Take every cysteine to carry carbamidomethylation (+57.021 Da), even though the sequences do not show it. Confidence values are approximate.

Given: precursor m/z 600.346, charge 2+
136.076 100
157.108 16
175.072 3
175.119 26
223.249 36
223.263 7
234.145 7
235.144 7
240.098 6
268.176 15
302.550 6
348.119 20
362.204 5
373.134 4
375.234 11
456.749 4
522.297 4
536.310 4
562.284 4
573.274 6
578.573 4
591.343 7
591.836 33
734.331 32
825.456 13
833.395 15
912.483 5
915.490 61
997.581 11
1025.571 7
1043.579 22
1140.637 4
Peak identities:
175.119: y_1 +R
375.234: y_3 +SL
915.490: y_9
1043.579: y_10 +K
522.297: y_10²⁺
825.456: b_8
912.483: b_9 +S
456.749: b_9²⁺
1025.571: b_10 +L
157.108: y_1-H2O
268.176: b_2-NH3
997.581: a_10
591.343: precursor-H2O²⁺
591.836: precursor-NH3²⁺
Peptide: RKPSGGIESLR (0.99)
Formula: C50H90N18O16; Calculated monoisotopic mass: 1198.6782 Da; Explained intensity: 47%; Cleavages seen: 5 of 10; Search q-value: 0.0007; Order not fixed by the main ion series: P3-E8

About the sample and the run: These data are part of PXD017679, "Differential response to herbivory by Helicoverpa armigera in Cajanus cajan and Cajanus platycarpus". This one is from Cajanus cajan. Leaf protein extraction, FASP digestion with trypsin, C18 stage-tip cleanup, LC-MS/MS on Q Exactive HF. Recorded for this sample: material: leaf. The digest was prepared with trypsin. These spectra were measured on Q Exactive HF.